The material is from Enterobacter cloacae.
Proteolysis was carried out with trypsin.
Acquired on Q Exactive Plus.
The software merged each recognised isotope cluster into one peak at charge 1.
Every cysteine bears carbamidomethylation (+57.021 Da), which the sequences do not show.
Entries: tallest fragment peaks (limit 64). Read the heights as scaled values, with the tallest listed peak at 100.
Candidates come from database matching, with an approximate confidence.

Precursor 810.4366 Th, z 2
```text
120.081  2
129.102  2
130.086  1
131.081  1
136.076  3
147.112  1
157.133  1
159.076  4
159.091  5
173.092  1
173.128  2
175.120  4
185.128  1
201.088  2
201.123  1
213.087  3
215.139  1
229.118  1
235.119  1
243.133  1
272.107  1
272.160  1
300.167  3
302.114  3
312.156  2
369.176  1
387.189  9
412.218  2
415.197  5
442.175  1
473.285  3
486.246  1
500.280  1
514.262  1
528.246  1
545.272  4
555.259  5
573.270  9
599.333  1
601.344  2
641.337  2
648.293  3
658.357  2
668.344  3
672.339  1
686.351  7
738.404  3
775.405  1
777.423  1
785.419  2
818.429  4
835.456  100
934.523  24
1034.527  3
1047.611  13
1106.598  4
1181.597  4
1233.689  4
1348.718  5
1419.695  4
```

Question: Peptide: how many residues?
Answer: 14 amino acid residues.

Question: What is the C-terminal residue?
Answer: That is arginine (R).

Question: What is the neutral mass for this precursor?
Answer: 1618.859 Da, calculated as (m/z − 1.00728) × 2.

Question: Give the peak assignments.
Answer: {"835.456": "y7", "934.523": "y8", "1047.611": "y9", "573.270": "b5", "387.189": "b4", "686.351": "b6", "555.259": "b5-H2O", "1348.718": "y11", "415.197": "internal-LDW", "159.091": "Imm-W", "175.120": "y1", "818.429": "y7-NH3", "1233.689": "y10", "545.272": "a5", "159.076": "b2", "668.344": "b6-H2O", "473.285": "y4", "302.114": "internal-DW", "738.404": "y6", "658.357": "a6", "785.419": "b7", "601.344": "y5", "201.123": "internal-LD-CO", "369.176": "b4-H2O", "131.081": "a2", "229.118": "internal-LD", "272.160": "b3", "157.133": "internal-AL-CO", "235.119": "internal-PH", "185.128": "internal-AL"}

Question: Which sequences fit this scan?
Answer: SALDWLVPHQANLR
Certainty: 99%

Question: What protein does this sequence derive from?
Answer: Beta-ketoacyl-[acyl-carrier-protein] synthase III (fabH, A0A157D3D5), residues 236 to 249.

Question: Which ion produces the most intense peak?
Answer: For m/z 835.456, the assignment is y7: the last 7 residues (PHQANLR), charge 1+.

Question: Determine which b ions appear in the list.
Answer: b2, b3, b4, b5, b6 and b7.

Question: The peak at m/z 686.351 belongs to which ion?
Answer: m/z 686.351: b6, the first 6 residues (SALDWL), charge 1+.